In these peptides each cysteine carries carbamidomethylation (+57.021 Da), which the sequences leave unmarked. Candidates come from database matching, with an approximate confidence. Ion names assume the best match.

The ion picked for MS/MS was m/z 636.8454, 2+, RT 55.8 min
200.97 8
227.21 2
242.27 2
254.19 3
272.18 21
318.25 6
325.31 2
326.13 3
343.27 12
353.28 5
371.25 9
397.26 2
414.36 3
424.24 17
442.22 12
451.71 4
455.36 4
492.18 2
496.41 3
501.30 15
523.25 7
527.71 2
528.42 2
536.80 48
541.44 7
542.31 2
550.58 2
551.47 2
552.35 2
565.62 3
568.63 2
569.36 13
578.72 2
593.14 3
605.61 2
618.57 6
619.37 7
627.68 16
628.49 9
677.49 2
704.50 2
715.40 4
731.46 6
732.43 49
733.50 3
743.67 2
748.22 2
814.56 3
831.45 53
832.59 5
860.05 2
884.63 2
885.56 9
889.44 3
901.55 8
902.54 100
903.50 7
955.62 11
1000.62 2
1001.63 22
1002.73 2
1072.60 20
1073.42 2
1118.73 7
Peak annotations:
y2	318.25
y3	455.36
y4	569.36
y5	732.43
y6	831.45
y7	902.54
y8	1001.63
y8²⁺	501.30
y9	1072.60
y9²⁺	536.80
b3	272.18
b4	371.25
b5	442.22
b6	541.44
b7	704.50
b9	955.62
b10	1118.73
y5-NH3	715.40
y6-NH3	814.56
y7-NH3	885.56
b3-H2O	254.19
b4-H2O	353.28
b5-H2O	424.24
a4	343.27
a5	414.36
precursor-H2O²⁺	627.68
b6 iso1	542.31
y5 iso1	733.50
y6 iso1	832.59
y7 iso1	903.50
y8 iso1	1002.73
y9 iso1	1073.42
Peptide candidates: {"SLAVAVYNHYK(+8)": "confident"}
PTMs: a heavy SILAC label on K11
Chemical formula: C53[13C]6H89N13[15N]2O16
Theoretical neutral mass: 1271.6754 Da
Share of listed intensity explained: 82%
Backbone bonds with an ion: 9 of 10
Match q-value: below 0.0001
Source protein: ATP-dependent Clp protease ATP-binding subunit ClpX (clpX, A6QHK8)
Location: 84-94
Taxon: Staphylococcus aureus
Precursor neutral mass: 1271.676 Da
Order not fixed by the main ion series: S1-L2

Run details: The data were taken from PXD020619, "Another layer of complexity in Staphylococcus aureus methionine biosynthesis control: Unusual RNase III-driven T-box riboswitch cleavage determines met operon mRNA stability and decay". The material is from Staphylococcus aureus subsp. aureus str. Newman. Protease used: trypsin. For these spectra the fragmentation method was CID. Fragments were measured at unit resolution, so match them within 0.5 m/z.